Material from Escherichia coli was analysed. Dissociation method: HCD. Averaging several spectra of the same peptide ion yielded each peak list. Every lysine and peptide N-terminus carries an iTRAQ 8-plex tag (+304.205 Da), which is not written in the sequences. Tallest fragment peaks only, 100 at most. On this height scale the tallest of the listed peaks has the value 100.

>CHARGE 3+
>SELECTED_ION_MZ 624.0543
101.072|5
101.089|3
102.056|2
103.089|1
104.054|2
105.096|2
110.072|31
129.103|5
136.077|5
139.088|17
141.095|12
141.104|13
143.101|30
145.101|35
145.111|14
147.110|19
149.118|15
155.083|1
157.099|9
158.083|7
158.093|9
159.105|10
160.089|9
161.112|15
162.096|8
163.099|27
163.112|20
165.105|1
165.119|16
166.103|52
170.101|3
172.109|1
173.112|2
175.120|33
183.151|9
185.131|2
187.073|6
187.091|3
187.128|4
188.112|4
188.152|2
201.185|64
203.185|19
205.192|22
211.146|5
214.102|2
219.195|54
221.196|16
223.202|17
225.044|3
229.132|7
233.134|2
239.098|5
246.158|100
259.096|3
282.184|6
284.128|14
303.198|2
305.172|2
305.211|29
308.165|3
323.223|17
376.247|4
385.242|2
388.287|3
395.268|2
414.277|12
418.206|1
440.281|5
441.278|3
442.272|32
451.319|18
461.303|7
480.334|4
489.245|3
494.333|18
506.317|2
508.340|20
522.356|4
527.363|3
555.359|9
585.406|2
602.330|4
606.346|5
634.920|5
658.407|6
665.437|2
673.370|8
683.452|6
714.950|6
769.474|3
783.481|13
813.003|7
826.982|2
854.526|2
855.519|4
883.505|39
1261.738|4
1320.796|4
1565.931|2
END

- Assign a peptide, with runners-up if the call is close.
  HLKPIALAGDAR (near certain, 99%)

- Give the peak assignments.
  110.072 is H immonium | 158.093 is y1-NH3 | 175.120 is y1 | 229.132 is y2-NH3 | 246.158 is y2 | 282.184 is internal-PIA | 305.211 is intact tag | 395.268 is internal-PIAL | 414.277 is a1 | 418.206 is y4 | 442.272 is b1 | 489.245 is y5 | 494.333 is b3^2 | 527.363 is a2 | 555.359 is b2 | 602.330 is y6 | 634.920 is b6^2 | 658.407 is y10^2 | 673.370 is y7 | 714.950 is y11^2 | 813.003 is b10^2 | 883.505 is y9

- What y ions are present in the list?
  y1, y2, y4, y5, y6, y7, y9, y10 and y11.

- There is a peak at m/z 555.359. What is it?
  m/z 555.359 is assigned as b2, that is, the first 2 residues (HL), charge 1+.